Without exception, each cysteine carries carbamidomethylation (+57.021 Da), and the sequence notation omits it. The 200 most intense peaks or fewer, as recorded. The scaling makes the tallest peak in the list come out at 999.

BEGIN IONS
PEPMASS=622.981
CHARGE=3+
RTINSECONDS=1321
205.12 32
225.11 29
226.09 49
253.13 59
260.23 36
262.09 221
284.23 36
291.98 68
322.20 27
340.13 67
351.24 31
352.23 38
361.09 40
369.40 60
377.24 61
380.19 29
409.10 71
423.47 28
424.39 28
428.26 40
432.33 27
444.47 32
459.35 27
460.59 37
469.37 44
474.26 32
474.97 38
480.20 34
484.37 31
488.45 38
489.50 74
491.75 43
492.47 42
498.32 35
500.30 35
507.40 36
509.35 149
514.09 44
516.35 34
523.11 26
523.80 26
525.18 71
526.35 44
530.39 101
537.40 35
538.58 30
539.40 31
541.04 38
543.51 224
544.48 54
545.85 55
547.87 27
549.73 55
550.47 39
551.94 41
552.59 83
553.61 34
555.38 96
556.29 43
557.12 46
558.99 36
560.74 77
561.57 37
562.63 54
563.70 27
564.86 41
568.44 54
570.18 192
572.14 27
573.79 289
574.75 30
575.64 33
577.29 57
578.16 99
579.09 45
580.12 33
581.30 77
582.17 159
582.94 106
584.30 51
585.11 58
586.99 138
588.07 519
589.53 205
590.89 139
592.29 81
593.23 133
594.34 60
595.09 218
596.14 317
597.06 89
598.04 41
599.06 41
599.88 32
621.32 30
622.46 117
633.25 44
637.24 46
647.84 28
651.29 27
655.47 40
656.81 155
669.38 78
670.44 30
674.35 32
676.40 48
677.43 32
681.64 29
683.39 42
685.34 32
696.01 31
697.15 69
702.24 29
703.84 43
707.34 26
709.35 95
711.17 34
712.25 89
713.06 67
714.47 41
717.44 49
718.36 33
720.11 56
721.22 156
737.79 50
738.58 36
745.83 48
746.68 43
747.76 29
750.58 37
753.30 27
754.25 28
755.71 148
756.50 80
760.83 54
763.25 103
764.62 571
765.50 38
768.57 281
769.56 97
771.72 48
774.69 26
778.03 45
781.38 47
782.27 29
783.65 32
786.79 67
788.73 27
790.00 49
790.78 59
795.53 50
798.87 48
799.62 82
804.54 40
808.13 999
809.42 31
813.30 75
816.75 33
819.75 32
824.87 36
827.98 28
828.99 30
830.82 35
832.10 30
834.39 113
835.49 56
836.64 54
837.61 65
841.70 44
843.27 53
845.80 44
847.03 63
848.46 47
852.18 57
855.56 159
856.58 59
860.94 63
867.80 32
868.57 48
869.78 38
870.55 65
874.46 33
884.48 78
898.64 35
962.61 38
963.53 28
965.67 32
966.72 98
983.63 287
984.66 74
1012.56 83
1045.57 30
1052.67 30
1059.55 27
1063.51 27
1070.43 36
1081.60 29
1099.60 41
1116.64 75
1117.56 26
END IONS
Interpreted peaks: 808.13 y15(2+), 764.62 y14(2+), 983.63 y9, 768.57 y7, 543.51 y5, 855.56 y8, 721.22 y13(2+), 656.81 y12(2+), 769.56 y7 13C, 555.38 b5, 1012.56 b9, 669.38 b6, 884.48 b8, 984.66 y9 13C, 340.13 b3, 253.13 b2, 856.58 y8 13C, 544.48 y5 13C, 556.29 b5 13C, 260.23 y2, 670.44 b6 13C
Best match: [Formyl]-SHSSQNSQQSPKPSVIK
Probability: 70%
Close rivals: S[Formyl]HSSQNSQQSPKPSVIK - 15%
The site of the modification is ambiguous.

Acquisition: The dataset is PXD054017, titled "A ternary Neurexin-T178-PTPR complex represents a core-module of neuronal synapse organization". The study's record names Mus musculus and Rattus norvegicus. Experimental condition: material: brain membrane fraction; treatment: affinity purification with anti-RTN4R; method: Orbitrap Elite, CID top10. Digestion protease: trypsin. Fragments were measured at unit resolution, so match them within 0.5 m/z.